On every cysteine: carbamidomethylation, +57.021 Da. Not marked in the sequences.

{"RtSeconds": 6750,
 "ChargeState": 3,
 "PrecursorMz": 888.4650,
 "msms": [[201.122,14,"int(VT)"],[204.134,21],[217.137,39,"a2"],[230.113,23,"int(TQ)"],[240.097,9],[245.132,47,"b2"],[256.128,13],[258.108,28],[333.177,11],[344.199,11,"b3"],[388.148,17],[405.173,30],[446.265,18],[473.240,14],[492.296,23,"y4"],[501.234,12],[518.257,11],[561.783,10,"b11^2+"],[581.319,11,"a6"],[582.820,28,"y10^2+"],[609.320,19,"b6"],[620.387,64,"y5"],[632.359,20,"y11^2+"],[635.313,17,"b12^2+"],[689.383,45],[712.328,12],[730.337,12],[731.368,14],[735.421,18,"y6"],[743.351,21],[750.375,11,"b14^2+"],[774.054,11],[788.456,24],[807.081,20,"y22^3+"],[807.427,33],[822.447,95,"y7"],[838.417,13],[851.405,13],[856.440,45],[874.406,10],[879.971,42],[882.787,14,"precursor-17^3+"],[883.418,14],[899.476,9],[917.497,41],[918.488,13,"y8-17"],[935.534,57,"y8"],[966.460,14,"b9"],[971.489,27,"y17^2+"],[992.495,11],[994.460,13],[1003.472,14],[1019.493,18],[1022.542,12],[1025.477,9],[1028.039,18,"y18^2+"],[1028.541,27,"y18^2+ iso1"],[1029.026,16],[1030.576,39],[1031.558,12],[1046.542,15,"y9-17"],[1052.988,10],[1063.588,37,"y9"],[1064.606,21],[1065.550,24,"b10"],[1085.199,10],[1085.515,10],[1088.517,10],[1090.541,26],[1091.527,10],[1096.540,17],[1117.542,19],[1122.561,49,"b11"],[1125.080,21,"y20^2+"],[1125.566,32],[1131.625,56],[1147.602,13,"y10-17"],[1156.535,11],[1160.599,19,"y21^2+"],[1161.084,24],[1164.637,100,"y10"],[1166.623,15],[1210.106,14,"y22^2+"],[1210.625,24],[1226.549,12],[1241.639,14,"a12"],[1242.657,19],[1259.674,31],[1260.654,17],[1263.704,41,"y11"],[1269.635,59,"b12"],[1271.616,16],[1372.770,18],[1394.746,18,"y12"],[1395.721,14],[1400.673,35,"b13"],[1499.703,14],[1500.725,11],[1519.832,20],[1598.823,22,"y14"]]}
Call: IMVAGHLDEVGFMVTQISDKGFLR
Probability correct: 0.99
PTMs: none
Mass error: +4.5 ppm
Cleavages seen: 17 of 23
From protein: YsdC (BATR1942_12190, A0ABN3ZCD1)
Protein positions: 63-86
Protein's organism: Bacillus atrophaeus
Precursor neutral mass: 2662.373 Da
Residues the ladder does not order: I1-M2, G5-H6, D8-E9, G21-R24

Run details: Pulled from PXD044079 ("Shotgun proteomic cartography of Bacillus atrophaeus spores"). Species of origin: Bacillus atrophaeus ATCC 9372. The sample: strain: ATCC 9372; material: spores; extract: SDS-PAGE single band, trypsin digest. The protease here was trypsin. Spectra from Q Exactive HF.